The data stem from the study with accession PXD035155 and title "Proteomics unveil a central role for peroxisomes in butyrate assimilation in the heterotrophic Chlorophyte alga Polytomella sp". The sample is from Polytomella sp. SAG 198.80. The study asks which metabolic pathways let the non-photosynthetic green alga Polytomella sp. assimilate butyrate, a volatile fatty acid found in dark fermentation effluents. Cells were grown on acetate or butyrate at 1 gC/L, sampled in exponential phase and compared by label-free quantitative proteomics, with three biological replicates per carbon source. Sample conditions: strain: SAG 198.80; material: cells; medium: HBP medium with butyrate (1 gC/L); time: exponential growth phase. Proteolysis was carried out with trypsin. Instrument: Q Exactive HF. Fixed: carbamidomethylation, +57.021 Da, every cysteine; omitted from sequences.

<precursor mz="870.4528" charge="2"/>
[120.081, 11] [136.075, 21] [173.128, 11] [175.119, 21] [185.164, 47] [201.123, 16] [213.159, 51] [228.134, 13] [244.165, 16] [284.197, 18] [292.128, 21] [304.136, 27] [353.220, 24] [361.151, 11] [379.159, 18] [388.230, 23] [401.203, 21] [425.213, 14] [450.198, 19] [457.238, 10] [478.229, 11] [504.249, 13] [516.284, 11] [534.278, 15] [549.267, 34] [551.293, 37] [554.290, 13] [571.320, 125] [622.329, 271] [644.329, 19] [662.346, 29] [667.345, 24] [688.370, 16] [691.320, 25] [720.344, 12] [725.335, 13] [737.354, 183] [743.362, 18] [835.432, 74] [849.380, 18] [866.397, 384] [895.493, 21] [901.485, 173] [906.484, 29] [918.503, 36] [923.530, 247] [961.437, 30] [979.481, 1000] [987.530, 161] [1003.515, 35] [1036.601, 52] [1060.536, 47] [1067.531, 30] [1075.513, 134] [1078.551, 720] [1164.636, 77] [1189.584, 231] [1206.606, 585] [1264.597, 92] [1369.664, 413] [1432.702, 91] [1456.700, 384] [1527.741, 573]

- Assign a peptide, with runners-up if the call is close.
  #1 VIASYQVLEDAYAAAR: 0.99

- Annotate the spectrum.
    136.075 Y immonium
  175.119 y1
  185.164 a2
  213.159 b2
  228.134 QV internal
  284.197 b3
  292.128 YQ internal
  353.220 b4-H2O
  361.151 SYQ-H2O internal
  379.159 SYQ internal
  388.230 y4
  450.198 ASYQ internal
  478.229 SYQV internal
  516.284 b5-H2O
  551.293 y5
  622.329 y6
  662.346 b6
  737.354 y7
  849.380 y8-NH3
  866.397 y8
  979.481 y9
  1060.536 y10-H2O
  1078.551 y10
  1189.584 y11-NH3
  1206.606 y11
  1369.664 y12
  1456.700 y13
  1527.741 y14

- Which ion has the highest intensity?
  The peak at m/z 979.481 is the ion y9, which here means the last 9 residues (LEDAYAAAR), charge 1+.

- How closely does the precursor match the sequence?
  A theoretical m/z of 870.4518 puts the error at +1.2 ppm.

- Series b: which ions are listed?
  b2, b3 and b6.

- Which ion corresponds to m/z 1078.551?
  Identity of m/z 1078.551: y10 - the last 10 residues (VLEDAYAAAR), charge 1+.